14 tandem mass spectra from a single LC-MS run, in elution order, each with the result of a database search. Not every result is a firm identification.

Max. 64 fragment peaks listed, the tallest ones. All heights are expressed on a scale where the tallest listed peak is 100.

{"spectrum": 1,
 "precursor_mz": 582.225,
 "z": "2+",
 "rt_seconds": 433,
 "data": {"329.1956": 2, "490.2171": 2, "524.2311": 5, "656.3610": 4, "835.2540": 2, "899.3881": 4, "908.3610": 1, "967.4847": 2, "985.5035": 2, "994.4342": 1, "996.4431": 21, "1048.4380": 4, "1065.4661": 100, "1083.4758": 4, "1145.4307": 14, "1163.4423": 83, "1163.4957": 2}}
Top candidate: S(ph)PY(ph)GGGRPGR
Confidence in the match: fairly high, 90%
PTMs: phosphorylation on S1 and phosphorylation on Y3; Monoisotopic mass: 1162.4322 Da; Explained intensity: 46%; Bonds covered: 4 of 9; Order taken from the database: G4-R7, P8-R10
What each peak is:
y3	329.1956
y9-NH3++	490.2171
y7	656.3610
b7	835.2540
y8	899.3881
y9	996.4431
precursor	1163.4423

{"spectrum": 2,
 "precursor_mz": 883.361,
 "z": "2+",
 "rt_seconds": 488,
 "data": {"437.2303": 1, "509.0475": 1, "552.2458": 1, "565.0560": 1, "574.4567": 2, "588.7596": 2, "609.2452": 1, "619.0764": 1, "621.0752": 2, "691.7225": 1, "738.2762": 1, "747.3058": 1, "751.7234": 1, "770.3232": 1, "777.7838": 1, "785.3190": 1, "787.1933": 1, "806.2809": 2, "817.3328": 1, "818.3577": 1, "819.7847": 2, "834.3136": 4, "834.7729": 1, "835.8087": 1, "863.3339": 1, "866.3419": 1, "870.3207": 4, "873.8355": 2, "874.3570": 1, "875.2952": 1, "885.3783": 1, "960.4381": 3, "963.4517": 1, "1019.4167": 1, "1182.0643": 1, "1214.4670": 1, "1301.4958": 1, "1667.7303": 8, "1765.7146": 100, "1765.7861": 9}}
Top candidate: HGGVNSSS(ph)PNTGNQDSK
Confidence in the match: low, 45%
Other contenders: HGGVNSS(ph)SPNTGNQDSK (very low, 15%); another sequence or form (low, 40%)
Positional isomers that this scan does not fully resolve.
What each peak is (first sequence):
b6	552.2458
b8	806.2809
precursor-H2O++	874.3570
y9	960.4381
y11	1214.4670
y12	1301.4958
precursor	1765.7146

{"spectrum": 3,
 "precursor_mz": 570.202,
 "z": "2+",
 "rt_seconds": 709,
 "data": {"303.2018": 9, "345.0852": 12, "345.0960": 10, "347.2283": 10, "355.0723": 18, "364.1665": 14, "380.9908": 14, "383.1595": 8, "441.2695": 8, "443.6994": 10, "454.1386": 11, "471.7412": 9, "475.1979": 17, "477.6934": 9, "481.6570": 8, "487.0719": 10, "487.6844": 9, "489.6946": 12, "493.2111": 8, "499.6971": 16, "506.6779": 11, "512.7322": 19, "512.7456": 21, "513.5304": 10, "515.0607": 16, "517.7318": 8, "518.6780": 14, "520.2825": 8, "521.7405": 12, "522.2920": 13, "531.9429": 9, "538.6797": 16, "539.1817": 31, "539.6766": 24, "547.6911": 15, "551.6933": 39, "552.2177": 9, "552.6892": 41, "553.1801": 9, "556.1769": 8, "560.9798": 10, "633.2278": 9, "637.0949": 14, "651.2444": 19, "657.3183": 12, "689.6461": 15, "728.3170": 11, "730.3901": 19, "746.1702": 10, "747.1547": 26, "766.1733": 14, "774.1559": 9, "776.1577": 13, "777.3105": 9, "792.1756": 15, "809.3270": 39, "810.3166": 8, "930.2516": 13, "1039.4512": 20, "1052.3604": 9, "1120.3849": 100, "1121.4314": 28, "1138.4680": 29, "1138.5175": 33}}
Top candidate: SY(ph)GC(cam)VEC(cam)GK
Confidence in the match: medium, 70%
Other contenders: S(ph)YGC(cam)VEC(cam)GK (very low, 20%)
Positional isomers that this scan does not fully resolve.
What each peak is (first sequence):
y3	364.1665
y4-H2O	475.1979
y4	493.2111
y7	809.3270
y8	1052.3604

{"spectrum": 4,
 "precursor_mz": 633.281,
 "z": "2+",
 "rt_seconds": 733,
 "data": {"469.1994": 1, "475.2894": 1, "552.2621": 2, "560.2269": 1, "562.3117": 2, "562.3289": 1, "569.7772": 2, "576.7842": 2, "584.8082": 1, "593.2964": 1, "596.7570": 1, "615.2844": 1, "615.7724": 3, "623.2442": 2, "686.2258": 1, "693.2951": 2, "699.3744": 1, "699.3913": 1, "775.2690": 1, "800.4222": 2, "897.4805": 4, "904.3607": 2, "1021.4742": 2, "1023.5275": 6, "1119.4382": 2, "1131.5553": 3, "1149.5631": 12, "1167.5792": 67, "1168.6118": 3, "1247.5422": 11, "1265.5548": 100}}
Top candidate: GSGS(ph)PTHSLSQK
Confidence in the match: low, 55%
Other contenders: GS(ph)GSPTHSLSQK (very low, 35%)
Positional isomers that this scan does not fully resolve.
What each peak is (first sequence):
b6-H3PO4	469.1994
y4	475.2894
b11++	560.2269
y5	562.3117
b7-H2O	686.2258
b8-H3PO4	693.2951
y6	699.3744
y7	800.4222
y8	897.4805
b9	904.3607
b11-H3PO4	1021.4742
y10-H3PO4	1023.5275
b11	1119.4382
precursor	1265.5548

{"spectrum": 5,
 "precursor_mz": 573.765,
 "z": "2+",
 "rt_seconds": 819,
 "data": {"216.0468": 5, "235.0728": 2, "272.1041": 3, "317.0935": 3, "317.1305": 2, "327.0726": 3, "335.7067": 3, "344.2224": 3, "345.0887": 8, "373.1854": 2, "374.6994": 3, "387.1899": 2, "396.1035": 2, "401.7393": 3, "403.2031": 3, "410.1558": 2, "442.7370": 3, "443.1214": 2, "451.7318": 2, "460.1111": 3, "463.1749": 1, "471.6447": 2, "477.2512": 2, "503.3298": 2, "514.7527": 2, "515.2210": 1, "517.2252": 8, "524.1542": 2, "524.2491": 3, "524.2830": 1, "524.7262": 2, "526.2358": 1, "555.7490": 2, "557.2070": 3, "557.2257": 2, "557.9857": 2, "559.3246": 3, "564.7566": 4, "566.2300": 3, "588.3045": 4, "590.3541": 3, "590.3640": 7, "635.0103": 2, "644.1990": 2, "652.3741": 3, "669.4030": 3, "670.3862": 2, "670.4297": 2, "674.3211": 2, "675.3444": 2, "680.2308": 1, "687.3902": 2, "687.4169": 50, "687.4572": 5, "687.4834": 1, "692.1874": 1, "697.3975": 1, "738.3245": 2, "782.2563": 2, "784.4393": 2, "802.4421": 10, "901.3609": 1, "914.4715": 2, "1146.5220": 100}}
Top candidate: Y(ph)TDPSSLRK
Confidence in the match: high, 98%
PTMs: phosphorylation on Y1; Monoisotopic mass: 1145.5118 Da; Explained intensity: 62%; Bonds covered: 4 of 8; Order taken from the database: Y1-T2, S6-K9
What each peak is:
a2	317.0935
b2-H2O	327.0726
b2	345.0887
b3	460.1111
y4	503.3298
precursor-H2O++	564.7566
y5	590.3640
b5	644.1990
y6-H2O	669.4030
y6-NH3	670.3862
y6	687.4169
y7-H2O	784.4393
y7	802.4421
precursor	1146.5220

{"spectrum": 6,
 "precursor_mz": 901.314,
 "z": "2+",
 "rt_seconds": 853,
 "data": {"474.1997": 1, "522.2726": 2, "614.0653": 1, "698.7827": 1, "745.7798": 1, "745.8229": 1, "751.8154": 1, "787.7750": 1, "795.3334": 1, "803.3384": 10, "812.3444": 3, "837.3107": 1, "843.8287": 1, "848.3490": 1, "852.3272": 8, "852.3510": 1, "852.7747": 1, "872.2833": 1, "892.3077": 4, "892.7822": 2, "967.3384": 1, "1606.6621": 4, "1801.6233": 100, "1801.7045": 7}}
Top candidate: DY(ph)GHSSS(ph)RDDYPSR
Confidence in the match: very low, 15%
Other contenders: DY(ph)GHSS(ph)SRDDYPSR (very low, 10%); DY(ph)GHS(ph)SSRDDYPSR (very low, 10%); another sequence or form (medium, 65%)
Positional isomers that this scan does not fully resolve.
What each peak is (first sequence):
y4	522.2726
precursor-H3PO4++	852.3272
precursor-H2O++	892.3077
precursor	1801.6233

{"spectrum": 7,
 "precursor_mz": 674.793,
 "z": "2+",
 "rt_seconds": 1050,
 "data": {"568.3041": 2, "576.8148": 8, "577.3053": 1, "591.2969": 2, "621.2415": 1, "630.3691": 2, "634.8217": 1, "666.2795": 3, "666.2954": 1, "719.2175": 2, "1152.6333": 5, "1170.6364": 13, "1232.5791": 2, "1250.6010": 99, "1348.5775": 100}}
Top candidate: S(ph)RS(ph)IDRGLER
Confidence in the match: low, 60%
Other contenders: another sequence or form (low, 40%)
What each peak is:
y9++	591.2969
b5-H3PO4	621.2415
y5	630.3691
precursor-NH3++	666.2795
b5	719.2175
precursor	1348.5775

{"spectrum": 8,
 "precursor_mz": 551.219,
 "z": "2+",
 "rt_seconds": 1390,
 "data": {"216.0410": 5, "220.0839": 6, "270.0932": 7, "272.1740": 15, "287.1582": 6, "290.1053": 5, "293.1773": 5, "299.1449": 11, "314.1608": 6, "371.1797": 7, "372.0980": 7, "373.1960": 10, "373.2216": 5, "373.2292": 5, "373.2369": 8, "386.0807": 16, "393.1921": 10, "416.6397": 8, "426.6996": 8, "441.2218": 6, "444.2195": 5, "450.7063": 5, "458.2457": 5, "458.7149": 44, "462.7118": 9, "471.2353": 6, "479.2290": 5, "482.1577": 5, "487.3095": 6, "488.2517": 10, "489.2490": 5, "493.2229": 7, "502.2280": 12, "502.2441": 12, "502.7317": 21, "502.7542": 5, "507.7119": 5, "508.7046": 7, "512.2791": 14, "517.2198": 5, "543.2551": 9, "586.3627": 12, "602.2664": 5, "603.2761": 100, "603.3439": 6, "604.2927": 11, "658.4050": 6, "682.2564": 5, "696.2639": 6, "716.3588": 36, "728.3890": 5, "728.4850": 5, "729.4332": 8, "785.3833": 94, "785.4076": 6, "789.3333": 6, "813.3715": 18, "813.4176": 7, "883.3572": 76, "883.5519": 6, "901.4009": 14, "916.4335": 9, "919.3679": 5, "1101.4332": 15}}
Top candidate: SMS(ph)IDDTPR
Confidence in the match: high, 99%
PTMs: phosphorylation on S3; Monoisotopic mass: 1100.4209 Da; Explained intensity: 55%; Bonds covered: 7 of 8; Order taken from the database: P8-R9
What each peak is:
y2	272.1740
y3	373.2216
b3	386.0807
y7-H3PO4++	393.1921
y8-H3PO4++	458.7149
y4	488.2517
precursor-H3PO4++	502.2280
y8++	507.7119
y5	603.2761
y6	716.3588
y7-H3PO4	785.3833
y7	883.3572
y8-H3PO4	916.4335
precursor	1101.4332

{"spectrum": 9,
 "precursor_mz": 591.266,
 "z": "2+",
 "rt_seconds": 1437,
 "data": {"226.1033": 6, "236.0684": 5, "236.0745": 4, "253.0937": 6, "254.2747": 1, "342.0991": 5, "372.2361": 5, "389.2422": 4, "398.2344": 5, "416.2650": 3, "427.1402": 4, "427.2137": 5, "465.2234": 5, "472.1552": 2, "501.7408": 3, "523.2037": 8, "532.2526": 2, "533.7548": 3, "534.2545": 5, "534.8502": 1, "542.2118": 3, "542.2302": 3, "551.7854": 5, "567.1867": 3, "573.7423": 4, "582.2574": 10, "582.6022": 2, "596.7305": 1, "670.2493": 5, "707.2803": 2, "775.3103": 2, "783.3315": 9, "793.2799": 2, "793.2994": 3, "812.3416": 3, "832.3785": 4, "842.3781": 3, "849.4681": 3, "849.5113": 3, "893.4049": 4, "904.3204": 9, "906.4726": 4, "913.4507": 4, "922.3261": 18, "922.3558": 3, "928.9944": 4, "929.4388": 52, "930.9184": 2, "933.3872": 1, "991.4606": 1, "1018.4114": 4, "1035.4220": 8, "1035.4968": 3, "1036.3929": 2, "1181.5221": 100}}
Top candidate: DHPY(ph)ISEIK
Confidence in the match: high, 99%
PTMs: phosphorylation on Y4; Monoisotopic mass: 1180.5166 Da; Explained intensity: 64%; Bonds covered: 6 of 8; Order taken from the database: Y4-S6
What each peak is:
b2	253.0937
y3	389.2422
y7++	465.2234
y8++	533.7548
precursor-H2O++	582.2574
internal PY(ph)ISE	670.2493
internal PY(ph)ISEI	783.3315
b6	793.2994
y6	832.3785
b7-H2O	904.3204
b7	922.3261
y7	929.4388
b8	1035.4220
precursor	1181.5221

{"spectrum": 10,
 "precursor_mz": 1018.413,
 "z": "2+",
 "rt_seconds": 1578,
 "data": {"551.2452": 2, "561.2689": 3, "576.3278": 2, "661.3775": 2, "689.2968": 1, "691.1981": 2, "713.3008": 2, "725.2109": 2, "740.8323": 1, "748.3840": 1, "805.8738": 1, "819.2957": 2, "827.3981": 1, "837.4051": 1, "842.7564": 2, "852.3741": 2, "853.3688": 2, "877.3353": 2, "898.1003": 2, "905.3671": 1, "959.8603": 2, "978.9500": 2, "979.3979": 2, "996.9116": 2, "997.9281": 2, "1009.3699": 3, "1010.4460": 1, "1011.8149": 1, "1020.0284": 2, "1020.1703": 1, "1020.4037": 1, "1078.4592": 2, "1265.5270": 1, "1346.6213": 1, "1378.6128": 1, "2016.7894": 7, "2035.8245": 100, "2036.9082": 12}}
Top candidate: LDSY(ph)VNADHDLYC(cam)NTR
Confidence in the match: low, 40%
Other contenders: LDS(ph)YVNADHDLYC(cam)NTR (very low, 20%); another sequence or form (low, 40%)
Positional isomers that this scan does not fully resolve.
What each peak is (first sequence):
y5	713.3008
y8	1078.4592
precursor	2035.8245

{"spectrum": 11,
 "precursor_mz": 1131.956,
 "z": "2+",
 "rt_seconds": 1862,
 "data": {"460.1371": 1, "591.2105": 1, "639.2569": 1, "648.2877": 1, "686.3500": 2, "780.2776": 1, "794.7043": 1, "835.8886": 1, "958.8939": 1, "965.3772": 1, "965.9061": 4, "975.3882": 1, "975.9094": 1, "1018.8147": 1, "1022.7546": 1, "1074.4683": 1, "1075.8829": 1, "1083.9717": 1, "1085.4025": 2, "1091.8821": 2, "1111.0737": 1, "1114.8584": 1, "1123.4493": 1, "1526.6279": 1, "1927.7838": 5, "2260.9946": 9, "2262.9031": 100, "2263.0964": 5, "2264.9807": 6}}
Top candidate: LSEAVWQPEEHY(ph)SSS(ph)PEK
Confidence in the match: very low, 25%
Other contenders: LSEAVWQPEEHYSS(ph)S(ph)PEK (very low, 10%); LSEAVWQPEEHYS(ph)SS(ph)PEK (very low, 10%); LSEAVWQPEEHY(ph)SS(ph)SPEK (very low, 5%); another sequence or form (low, 50%)
Positional isomers that this scan does not fully resolve.
What each peak is (first sequence):
b6	686.3500
y12-H2O++	780.2776
precursor-NH3++	1123.4493
precursor	2262.9031

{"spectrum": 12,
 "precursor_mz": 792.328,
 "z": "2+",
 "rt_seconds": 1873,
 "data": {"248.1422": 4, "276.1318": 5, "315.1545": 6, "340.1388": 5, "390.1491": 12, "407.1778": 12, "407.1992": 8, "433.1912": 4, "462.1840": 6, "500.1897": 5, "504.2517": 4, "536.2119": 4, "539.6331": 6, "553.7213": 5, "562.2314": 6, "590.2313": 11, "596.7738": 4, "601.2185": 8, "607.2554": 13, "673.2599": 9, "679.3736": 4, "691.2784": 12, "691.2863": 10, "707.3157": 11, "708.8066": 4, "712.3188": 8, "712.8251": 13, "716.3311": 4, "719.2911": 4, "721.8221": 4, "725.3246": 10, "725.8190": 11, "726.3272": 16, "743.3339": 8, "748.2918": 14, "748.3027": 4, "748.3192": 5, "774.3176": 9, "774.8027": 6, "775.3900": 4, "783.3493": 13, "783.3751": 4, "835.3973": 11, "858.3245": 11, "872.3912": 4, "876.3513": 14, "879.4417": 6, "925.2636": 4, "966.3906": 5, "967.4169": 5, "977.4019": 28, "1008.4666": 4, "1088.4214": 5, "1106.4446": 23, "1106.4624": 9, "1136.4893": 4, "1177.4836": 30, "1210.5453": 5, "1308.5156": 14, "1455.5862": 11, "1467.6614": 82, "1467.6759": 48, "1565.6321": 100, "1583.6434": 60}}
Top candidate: QFMAETQFTS(ph)GEK
Confidence in the match: medium, 70%
Other contenders: QFMAETQFT(ph)SGEK (very low, 25%)
Positional isomers that this scan does not fully resolve.
What each peak is (first sequence):
a2	248.1422
b2	276.1318
b3-NH3	390.1491
b3	407.1778
y9++	553.7213
b5-NH3	590.2313
y5	601.2185
b5	607.2554
b6-NH3	691.2784
y12-H2O++	719.2911
precursor-H3PO4++	743.3339
y6	748.2918
y7-H2O	858.3245
y7	876.3513
b8-NH3	966.3906
y8	977.4019
y9-H3PO4	1008.4666
y9-H2O	1088.4214
y9	1106.4446
y10	1177.4836
y11-H3PO4	1210.5453
b11	1308.5156
y12	1455.5862
precursor	1583.6434

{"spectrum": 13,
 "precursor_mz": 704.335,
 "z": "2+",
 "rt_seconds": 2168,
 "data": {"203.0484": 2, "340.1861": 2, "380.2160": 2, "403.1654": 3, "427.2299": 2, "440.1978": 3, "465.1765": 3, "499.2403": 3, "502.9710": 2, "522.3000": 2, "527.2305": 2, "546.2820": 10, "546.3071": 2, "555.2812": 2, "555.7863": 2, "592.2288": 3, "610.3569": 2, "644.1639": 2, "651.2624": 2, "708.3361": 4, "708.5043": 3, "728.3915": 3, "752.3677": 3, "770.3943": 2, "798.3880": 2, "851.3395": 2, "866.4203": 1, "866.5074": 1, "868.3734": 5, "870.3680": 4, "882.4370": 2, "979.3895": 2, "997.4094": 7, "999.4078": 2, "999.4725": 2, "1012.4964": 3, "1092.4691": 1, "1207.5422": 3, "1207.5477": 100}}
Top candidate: SIPLEC(cam)PLSS(ph)PK
Confidence in the match: medium, 70%
Other contenders: SIPLEC(cam)PLS(ph)SPK (very low, 20%)
Positional isomers that this scan does not fully resolve.
What each peak is (first sequence):
b5-H2O	522.3000
y10-H3PO4++	555.2812
y10-H3PO4++ M+1	555.7863
y6-H3PO4	610.3569
y6	708.3361
y7-H3PO4	770.3943
y7-NH3	851.3395
y7	868.3734
y8-H2O	979.3895
y8	997.4094
y9-H3PO4	1012.4964
y9-H2O	1092.4691
y10	1207.5422

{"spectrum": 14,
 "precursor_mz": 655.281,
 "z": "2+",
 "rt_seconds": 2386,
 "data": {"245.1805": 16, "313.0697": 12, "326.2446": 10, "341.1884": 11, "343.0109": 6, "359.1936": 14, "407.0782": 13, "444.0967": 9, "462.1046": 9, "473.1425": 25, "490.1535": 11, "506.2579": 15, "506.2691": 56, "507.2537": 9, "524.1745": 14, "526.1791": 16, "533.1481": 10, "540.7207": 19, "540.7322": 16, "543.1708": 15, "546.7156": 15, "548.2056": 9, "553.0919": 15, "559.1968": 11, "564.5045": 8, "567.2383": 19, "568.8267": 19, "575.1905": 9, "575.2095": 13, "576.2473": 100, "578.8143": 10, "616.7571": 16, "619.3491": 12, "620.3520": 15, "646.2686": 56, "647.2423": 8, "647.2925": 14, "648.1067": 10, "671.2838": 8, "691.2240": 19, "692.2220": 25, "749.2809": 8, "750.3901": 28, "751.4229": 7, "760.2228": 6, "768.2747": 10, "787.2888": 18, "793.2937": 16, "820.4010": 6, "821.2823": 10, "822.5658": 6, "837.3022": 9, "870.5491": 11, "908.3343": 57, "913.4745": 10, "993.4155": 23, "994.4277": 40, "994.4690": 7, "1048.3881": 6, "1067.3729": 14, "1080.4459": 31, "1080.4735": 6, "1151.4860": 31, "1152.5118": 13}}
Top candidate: SAASY(ph)MLFDPK
Confidence in the match: high, 99%
PTMs: phosphorylation on Y5; Monoisotopic mass: 1308.5461 Da; Explained intensity: 38%; Bonds covered: 7 of 10; Order taken from the database: S1-A2, D9-K11
What each peak is:
y3-H2O	341.1884
y3	359.1936
internal AASY(ph)	473.1425
y4	506.2579
internal ASY(ph)M	533.1481
y8++	540.7322
y9-H2O++	567.2383
y9++	576.2473
y5	619.3491
precursor-H2O++	646.2686
b6	691.2240
y6	750.3901
y7	993.4155
b9-H2O	1048.3881
y8	1080.4459
y9	1151.4860

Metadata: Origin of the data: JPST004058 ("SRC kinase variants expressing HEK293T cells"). The analysed material came from Homo sapiens. Conditions of this sample: strain: HEK293T; material: cell lysate; extract: TiO2 phosphopeptide enrichment. Protein digestion was performed with trypsin.